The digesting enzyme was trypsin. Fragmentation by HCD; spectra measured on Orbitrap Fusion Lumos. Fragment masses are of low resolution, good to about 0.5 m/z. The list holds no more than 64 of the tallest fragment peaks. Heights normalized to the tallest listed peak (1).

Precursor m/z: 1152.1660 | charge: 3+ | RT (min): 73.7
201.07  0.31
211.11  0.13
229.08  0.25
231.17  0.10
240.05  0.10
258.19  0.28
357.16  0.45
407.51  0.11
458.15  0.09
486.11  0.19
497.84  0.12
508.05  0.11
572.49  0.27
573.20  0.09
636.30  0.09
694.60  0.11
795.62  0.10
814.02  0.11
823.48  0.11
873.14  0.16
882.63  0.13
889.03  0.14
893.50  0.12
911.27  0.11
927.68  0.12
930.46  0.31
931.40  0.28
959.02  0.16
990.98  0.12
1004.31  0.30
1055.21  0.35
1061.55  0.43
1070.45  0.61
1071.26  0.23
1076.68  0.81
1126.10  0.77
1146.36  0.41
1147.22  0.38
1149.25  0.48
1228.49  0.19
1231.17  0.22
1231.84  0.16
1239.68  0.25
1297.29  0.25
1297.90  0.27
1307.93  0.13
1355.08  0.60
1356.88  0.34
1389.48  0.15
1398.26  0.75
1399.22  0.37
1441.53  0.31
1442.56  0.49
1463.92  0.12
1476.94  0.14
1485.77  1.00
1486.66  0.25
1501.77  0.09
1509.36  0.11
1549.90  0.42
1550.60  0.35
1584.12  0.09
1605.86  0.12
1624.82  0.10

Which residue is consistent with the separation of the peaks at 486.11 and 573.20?
The two peaks differ by 87.09; this matches serine (S), residue mass 87.03.

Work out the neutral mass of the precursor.
Take the m/z, subtract 1.00728, multiply what remains by 3, and you get 3453.476 Da.

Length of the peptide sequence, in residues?
Its length is 29 residues.

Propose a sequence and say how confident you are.
* VEQESSSDDNLEDFDVEEEDEEALIEQRR	0.99

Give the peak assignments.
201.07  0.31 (a2)
211.11  0.13 (b2-H2O)
229.08  0.25 (b2)
231.17  0.10 (?)
240.05  0.10 (?)
258.19  0.28 (?)
357.16  0.45 (b3)
407.51  0.11 (?)
458.15  0.09 (a4)
486.11  0.19 (b4)
497.84  0.12 (?)
508.05  0.11 (y8^2+)
572.49  0.27 (y9^2+)
573.20  0.09 (b5)
636.30  0.09 (?)
694.60  0.11 (y11^2+)
795.62  0.10 (?)
814.02  0.11 (?)
823.48  0.11 (y13^2+)
873.14  0.16 (y14^2+)
882.63  0.13 (?)
889.03  0.14 (?)
893.50  0.12 (?)
911.27  0.11 (?)
927.68  0.12 (?)
930.46  0.31 (y15^2+)
931.40  0.28 (?)
959.02  0.16 (?)
990.98  0.12 (?)
1004.31  0.30 (y16^2+)
1055.21  0.35 (?)
1061.55  0.43 (y17^2+)
1070.45  0.61 (?)
1071.26  0.23 (?)
1076.68  0.81 (?)
1126.10  0.77 (y18^2+)
1146.36  0.41 (p-H2O^3+)
1147.22  0.38 (?)
1149.25  0.48 (?)
1228.49  0.19 (?)
1231.17  0.22 (?)
1231.84  0.16 (?)
1239.68  0.25 (y20^2+)
1297.29  0.25 (y21^2+)
1297.90  0.27 (?)
1307.93  0.13 (?)
1355.08  0.60 (y22^2+)
1356.88  0.34 (?)
1389.48  0.15 (?)
1398.26  0.75 (y23^2+)
1399.22  0.37 (?)
1441.53  0.31 (y24^2+)
1442.56  0.49 (?)
1463.92  0.12 (?)
1476.94  0.14 (?)
1485.77  1.00 (?)
1486.66  0.25 (?)
1501.77  0.09 (?)
1509.36  0.11 (?)
1549.90  0.42 (y26^2+)
1550.60  0.35 (?)
1584.12  0.09 (?)
1605.86  0.12 (?)
1624.82  0.10 (?)

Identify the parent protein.
Serine/threonine-protein kinase PRP4 homolog (Prp4k, Q61136), residues 514 to 542 (other genes whose proteins hold it: 1).

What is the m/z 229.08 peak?
At m/z 229.08 the ion is b2, which denotes the first 2 residues (VE), charge 1+.

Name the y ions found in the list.
y8, y9, y11, y13, y14, y15, y16, y17, y18, y20, y21, y22, y23, y24 and y26.

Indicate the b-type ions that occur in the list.
b2, b3, b4 and b5.